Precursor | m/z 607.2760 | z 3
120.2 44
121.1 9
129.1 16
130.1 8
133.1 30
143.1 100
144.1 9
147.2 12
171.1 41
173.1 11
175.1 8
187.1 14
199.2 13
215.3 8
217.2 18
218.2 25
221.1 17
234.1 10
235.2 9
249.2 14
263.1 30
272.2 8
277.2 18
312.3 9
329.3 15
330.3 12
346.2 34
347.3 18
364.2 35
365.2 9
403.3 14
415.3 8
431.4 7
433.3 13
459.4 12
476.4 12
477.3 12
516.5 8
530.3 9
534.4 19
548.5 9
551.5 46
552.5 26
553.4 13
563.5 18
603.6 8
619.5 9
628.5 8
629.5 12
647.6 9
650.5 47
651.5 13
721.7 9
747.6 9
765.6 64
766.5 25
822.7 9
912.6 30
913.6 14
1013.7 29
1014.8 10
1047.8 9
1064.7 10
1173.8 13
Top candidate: AVFDTLC[Carbamidomethyl]TFDSSEEAK (0.99)
Mods: carbamidomethylation on C7
Intensity explained: 52%
Bonds covered: 12 of 15
Residues the ladder does not order: A1-V2, F3-D4
Explained peaks: y1 at 147.2 | y2 at 218.2 | y4 at 476.4 | y5 at 563.5 | y6 at 650.5 | y7 at 765.6 | y8 at 912.6 | y9 at 1013.7 | y10 at 1173.8 | b2 at 171.1 | b4 at 433.3 | b5 at 534.4 | b6 at 647.6 | y3-H2O at 329.3 | y4-NH3 at 459.4 | b4-H2O at 415.3 | b5-H2O at 516.5 | a2 at 143.1 | a6 at 619.5 | b11 2+ or b6-H2O at 629.5 | imm. F at 120.2 | y6 13C at 651.5 | y7 13C at 766.5 | y8 13C at 913.6 | y9 13C at 1014.8

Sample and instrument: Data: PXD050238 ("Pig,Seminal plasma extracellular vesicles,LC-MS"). The sample was prepared from Sus scrofa domesticus. Sample details: strain: Yorkshire; material: seminal plasma extracellular vesicles; extract: ultracentrifugation-isolated vesicles, urea lysis, FASP trypsin digest. Digestion protease: trypsin. These are HCD spectra acquired on Orbitrap Fusion. Fragment masses are of low resolution, good to about 0.5 m/z.